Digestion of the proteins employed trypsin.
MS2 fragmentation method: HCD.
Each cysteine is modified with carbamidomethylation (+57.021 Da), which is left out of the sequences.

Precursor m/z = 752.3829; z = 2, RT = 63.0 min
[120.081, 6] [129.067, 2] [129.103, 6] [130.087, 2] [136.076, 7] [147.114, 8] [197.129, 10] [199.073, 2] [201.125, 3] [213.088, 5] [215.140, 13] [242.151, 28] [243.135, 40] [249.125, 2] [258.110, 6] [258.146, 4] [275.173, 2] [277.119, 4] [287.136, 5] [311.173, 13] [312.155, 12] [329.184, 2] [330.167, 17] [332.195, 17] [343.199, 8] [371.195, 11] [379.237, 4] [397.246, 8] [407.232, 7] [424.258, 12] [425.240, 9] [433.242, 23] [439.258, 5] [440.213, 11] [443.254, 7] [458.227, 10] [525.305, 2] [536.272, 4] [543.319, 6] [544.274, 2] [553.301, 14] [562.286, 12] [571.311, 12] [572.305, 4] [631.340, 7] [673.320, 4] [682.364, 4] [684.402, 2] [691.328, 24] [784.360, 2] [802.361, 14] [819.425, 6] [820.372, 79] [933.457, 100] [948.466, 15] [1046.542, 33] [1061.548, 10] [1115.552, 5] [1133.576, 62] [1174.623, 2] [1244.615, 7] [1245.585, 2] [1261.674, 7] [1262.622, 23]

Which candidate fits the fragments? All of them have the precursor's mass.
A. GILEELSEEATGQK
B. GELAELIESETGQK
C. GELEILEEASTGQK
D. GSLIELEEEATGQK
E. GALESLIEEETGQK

E, sequence GALESLIEEETGQK. Tally of matched b and y ions: 4 for A, 7 for B, 4 for C, 5 for D and 17 for E.

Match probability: 99%
Fragment annotation:
| m/z | ion |
|---|---|
| 129.067 | b2 |
| 129.103 | y1-18 |
| 130.087 | y1-17 |
| 147.114 | y1 |
| 201.125 | internal SL |
| 215.140 | internal LE-28 |
| 242.151 | b3 |
| 243.135 | internal LE |
| 258.146 | y2-17 |
| 275.173 | y2 |
| 287.136 | internal TGQ |
| 312.155 | internal LES-18 |
| 330.167 | internal LES |
| 332.195 | y3 |
| 343.199 | a4 |
| 371.195 | b4 |
| 433.242 | y4 |
| 440.213 | b5-18 |
| 443.254 | internal LESL |
| 458.227 | b5 |
| 543.319 | a6 |
| 544.274 | y5-18 |
| 553.301 | b6-18 |
| 562.286 | y5 |
| 571.311 | b6 |
| 673.320 | y6-18 |
| 684.402 | b7 |
| 691.328 | y6 |
| 802.361 | y7-18 |
| 820.372 | y7 |
| 933.457 | y8 |
| 1046.542 | y9 |
| 1133.576 | y10 |
| 1244.615 | y11-18 |
| 1245.585 | y11-17 |
| 1262.622 | y11 |